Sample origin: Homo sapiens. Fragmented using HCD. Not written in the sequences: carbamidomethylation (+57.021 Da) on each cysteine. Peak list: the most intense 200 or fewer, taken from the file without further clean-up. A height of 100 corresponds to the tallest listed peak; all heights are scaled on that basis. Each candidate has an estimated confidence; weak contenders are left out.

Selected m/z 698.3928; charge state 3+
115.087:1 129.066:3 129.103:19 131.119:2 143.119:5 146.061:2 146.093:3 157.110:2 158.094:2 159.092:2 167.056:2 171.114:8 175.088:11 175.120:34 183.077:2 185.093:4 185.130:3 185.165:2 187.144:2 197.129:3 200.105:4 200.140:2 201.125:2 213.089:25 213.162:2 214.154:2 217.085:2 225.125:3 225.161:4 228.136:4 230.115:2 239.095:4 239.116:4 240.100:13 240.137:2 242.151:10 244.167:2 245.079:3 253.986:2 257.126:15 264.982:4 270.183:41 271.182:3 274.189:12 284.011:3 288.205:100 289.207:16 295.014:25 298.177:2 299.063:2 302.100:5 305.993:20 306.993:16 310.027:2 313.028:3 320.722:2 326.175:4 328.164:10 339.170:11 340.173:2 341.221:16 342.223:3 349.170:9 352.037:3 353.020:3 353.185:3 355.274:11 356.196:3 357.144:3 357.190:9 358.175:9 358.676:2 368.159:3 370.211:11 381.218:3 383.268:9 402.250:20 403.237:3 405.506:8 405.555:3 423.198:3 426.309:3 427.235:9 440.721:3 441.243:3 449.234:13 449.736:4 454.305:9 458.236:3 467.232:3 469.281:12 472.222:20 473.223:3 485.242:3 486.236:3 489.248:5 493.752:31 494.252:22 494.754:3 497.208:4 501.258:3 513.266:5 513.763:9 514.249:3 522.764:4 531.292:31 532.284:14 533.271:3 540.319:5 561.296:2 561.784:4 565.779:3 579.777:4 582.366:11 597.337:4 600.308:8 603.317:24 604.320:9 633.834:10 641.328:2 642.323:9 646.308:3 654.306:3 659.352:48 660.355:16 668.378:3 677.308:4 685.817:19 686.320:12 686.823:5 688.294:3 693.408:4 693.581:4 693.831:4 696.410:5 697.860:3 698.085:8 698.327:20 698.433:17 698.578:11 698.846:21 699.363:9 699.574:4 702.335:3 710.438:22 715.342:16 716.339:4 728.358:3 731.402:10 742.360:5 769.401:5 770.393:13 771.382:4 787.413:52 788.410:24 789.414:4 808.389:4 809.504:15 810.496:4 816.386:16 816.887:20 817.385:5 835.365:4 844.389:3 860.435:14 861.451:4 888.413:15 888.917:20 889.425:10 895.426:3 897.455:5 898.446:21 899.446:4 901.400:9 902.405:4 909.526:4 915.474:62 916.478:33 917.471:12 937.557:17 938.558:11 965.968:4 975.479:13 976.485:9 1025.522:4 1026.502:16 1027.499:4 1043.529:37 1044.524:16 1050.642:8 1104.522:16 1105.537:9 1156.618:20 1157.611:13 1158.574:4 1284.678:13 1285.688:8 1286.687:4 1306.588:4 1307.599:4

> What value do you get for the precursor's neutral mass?
The value is 2092.157 Da, the product of (m/z − 1.00728) and 3.

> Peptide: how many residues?
17 amino acid residues.

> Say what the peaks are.
915.474 (y7) | 787.413 (y6) | 659.352 (y5) | 270.183 (b2) | 1043.529 (y8) | 175.120 (y1) | 916.478 (y7 isotope) | 531.292 (y4) | 788.410 (y6 isotope) | 898.446 (y7-NH3) | 1156.618 (y9) | 402.250 (y3) | 937.557 (b8) | 1026.502 (y8-NH3) | 341.221 (int VQL) | 1044.524 (y8 isotope) | 660.355 (y5 isotope) | 809.504 (b7) | 257.126 (int QQ) | 1284.678 (y10) | 449.234 (y7-H2O 2+) | 770.393 (y6-NH3) | 469.281 (b8 2+) | 274.189 (y2) | 370.211 (int QLQ) | 582.366 (b5) | 938.558 (b8 isotope) | 355.274 (a3) | 242.151 (int QL) | 633.834 (y10-H2O 2+) | 328.164 (int AQQ) | 642.323 (y5-NH3) | 513.763 (y8-NH3 2+) | 454.305 (b4) | 427.235 (int AQQV) | 383.268 (b3) | 171.114 (b1) | 1050.642 (b9) | 1285.688 (y10 isotope) | 513.266 (y8-H2O 2+) | 897.455 (y7-H2O) | 769.401 (y6-H2O) | 143.119 (a1) | 228.136 (int QV) | 449.736 (y7-H2O 2+ isotope) | 1025.522 (y8-H2O) | 789.414 (y6 2nd isotope) | 1027.499 (y8-NH3 isotope) | 899.446 (y7-NH3 isotope) | 1286.687 (y10 2nd isotope) | 200.105 (int AQ) | 356.196 (int QQV) | 185.130 (int IA) | 458.236 (y7 2+) | 342.223 (int VQL isotope) | 485.242 (int QEQV) | 426.309 (a4) | 185.165 (int VI-CO) | 158.094 (y1-NH3) | 200.140 (int QV-CO) | 157.110 (y1-H2O) | 213.162 (int VI)

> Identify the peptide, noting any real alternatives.
#1 [Acetyl]-KVIAQQVQLQQQQEQVR (prob. 0.95)

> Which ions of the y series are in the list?
y1, y2, y3, y4, y5, y6, y7, y8, y9 and y10.